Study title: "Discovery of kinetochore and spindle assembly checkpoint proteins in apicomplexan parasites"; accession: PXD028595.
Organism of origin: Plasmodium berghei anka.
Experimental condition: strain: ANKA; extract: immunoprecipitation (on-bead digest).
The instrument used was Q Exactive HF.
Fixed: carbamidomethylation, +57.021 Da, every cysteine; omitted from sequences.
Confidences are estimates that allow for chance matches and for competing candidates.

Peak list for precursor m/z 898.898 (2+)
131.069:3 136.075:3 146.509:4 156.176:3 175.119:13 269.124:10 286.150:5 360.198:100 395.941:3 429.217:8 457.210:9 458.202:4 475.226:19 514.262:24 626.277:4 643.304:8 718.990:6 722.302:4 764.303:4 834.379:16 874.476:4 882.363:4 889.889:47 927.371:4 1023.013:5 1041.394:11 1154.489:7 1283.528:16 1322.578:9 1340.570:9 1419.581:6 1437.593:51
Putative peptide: ERIDEINYCEN(deam)GQR 0.99
Theoretical neutral mass: 1795.7795 Da; Observed mass: 1795.781 Da; Stretches of unproven order: I3-D4, C9-E10, G12-Q13
Fragment ions: y3 at 360.198, b11 at 1437.593, parent-H2O^2 at 889.889, b4 at 514.262, y4 at 475.226, y10 at 1283.528, y13^2 at 834.379, y1 at 175.119, y8 at 1041.394, b2-NH3 at 269.124, b10 at 1322.578, y4-H2O at 457.210, b5 at 643.304, y9 at 1154.489, b11-H2O at 1419.581, b2 at 286.150, y7 at 927.371, y6 at 764.303, b5-NH3 at 626.277, y4-NH3 at 458.202, immonium Y at 136.075